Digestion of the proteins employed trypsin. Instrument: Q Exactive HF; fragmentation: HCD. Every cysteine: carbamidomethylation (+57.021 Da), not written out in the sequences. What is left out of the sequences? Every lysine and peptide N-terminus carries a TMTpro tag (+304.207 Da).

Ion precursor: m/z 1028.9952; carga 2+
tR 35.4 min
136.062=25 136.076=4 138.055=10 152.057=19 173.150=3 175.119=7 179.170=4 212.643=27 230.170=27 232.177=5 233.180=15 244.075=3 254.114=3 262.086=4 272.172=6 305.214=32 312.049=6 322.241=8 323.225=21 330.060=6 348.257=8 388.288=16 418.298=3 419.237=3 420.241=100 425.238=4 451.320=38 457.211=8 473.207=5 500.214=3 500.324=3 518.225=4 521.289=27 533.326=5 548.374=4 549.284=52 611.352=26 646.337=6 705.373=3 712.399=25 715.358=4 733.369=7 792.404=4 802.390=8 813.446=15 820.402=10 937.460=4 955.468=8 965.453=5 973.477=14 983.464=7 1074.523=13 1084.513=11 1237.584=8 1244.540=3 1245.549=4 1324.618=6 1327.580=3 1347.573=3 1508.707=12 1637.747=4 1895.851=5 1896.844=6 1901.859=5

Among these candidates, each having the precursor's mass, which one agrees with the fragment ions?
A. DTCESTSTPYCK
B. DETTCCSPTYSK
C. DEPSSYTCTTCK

Answer: C

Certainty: 99%
Identified fragments: y1 451.320; y2 611.352; y3 712.399; y4 813.446; y5 973.477; y6 1074.523; y7 1237.584; y8 1324.618; y10 1508.707; y11 1637.747; b1 420.241; b2 549.284; b3 646.337; b4 733.369; b5 820.402; b6 983.464; b7 1084.513; b8 1244.540; y5-H2O 955.468; b4-H2O 715.358; b5-H2O 802.390; b6-H2O 965.453; b9-H2O 1327.580; a2 521.289; a4 705.373; a5 792.404; int(TC-H2O) 244.075; int(TC) 262.086; immonium Y 136.076; cleaved tag 305.214; b8 iso1 1245.549